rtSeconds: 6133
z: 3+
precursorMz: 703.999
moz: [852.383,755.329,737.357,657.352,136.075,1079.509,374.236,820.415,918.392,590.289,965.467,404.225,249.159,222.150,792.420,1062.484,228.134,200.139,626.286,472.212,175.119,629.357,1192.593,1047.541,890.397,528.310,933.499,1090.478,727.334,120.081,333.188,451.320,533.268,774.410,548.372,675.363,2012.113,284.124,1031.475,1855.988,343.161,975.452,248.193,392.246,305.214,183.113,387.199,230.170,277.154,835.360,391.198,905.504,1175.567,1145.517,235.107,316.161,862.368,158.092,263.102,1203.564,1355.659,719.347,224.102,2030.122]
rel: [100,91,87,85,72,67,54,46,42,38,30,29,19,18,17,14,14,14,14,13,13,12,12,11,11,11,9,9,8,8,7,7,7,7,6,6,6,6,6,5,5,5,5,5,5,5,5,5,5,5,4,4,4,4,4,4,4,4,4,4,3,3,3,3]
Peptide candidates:
1. [TMTpro]-S[Phospho]PGEYINIDFGEAGTR 99%
Modified residues: a TMTpro tag on the N-terminus and phosphorylation on S1 | Chemical formula: C83[13C]7H138N21[15N]2O33P | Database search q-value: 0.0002 | Protein's organism: Mus musculus
Annotated peaks: F immonium 120.081 | Y immonium 136.075 | y1-NH3 158.092 | y1 175.119 | int. IN-CO 200.139 | int. IN 228.134 | int. DF-CO 235.107 | int. YI-CO 249.159 | int. DF 263.102 | int. YI 277.154 | int. PGE 284.124 | whole tag 305.214 | y3-NH3 316.161 | y3 333.188 | int. NID 343.161 | y4-NH3 387.199 | int. YIN 391.198 | y4 404.225 | b1 472.212 | b3-H3PO4 528.310 | y5 533.268 | y6 590.289 | b3 626.286 | b4-H3PO4 657.352 | y7-H2O 719.347 | a4 727.334 | y7 737.357 | b4 755.329 | b5-H3PO4 820.415 | y8-NH3 835.360 | y8 852.383 | a5 890.397 | b5 918.392 | b6-H3PO4 933.499 | y9 965.467 | b6 1031.475 | b7-H3PO4 1047.541 | y10-NH3 1062.484 | y10 1079.509 | b7 1145.517 | y11-NH3 1175.567 | y11 1192.593 | y12 1355.659

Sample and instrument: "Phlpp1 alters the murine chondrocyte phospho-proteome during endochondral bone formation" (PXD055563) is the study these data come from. Sample organism: Mus musculus. Experimental condition: material: chondrocytes; extract: phosphopeptide enriched (Fe-NTA); fraction: 03. Proteolysis: trypsin. Source instrument: Orbitrap Fusion Lumos.